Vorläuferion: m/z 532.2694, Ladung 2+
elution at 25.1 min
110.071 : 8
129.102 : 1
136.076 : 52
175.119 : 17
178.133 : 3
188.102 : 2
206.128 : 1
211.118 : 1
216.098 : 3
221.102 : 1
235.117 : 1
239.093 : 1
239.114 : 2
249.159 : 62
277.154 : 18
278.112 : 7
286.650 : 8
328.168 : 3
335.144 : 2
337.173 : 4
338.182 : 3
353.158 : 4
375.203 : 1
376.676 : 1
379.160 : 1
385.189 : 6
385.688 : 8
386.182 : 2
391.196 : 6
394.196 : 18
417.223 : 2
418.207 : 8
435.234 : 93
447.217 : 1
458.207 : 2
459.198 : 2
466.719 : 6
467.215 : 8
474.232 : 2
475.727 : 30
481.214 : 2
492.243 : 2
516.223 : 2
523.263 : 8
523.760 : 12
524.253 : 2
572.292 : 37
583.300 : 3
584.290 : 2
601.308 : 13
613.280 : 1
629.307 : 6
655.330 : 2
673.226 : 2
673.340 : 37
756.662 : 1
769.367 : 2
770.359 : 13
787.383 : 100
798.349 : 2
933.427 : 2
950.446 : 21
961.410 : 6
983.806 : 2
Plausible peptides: {"LYNTHPYR": "99%"}
PTMs: none
Chemical formula: C49H70N14O13
Calculated mass: 1062.5247 Da
Cleavages seen: 7 of 7
Observed mass: 1062.524 Da
Order not shown by the fragments: none
Ion assignments: immonium H (110.071), immonium Y (136.076), y1 (175.119), int NT-28 (188.102), int TH-28 (211.118), int NT (216.098), int TH-18 (221.102), int HP (235.117), int TH (239.114), a2 (249.159), b2 (277.154), int YN (278.112), y4(2+) (286.650), y5-18(2+) (328.168), int NTH-18 (335.144), y5(2+) (337.173), y2 (338.182), int NTH (353.158), int YNT (379.160), y6-18(2+) (385.189), b3 (391.196), y6(2+) (394.196), y3-18 (417.223), y3-17 (418.207), y3 (435.234), y7-18(2+) (466.719), y7-17(2+) (467.215), b4-18 (474.232), y7(2+) (475.727), b4 (492.243), int YNTH (516.223), prec-18(2+) (523.263), prec-17(2+) (523.760), y4 (572.292), a5 (601.308), b5 (629.307), y5-18 (655.330), y5 (673.340), y6-18 (769.367), y6-17 (770.359), y6 (787.383), y7-17 (933.427), y7 (950.446)

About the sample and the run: The sample comes from Homo sapiens. Spectra were acquired by HCD fragmentation.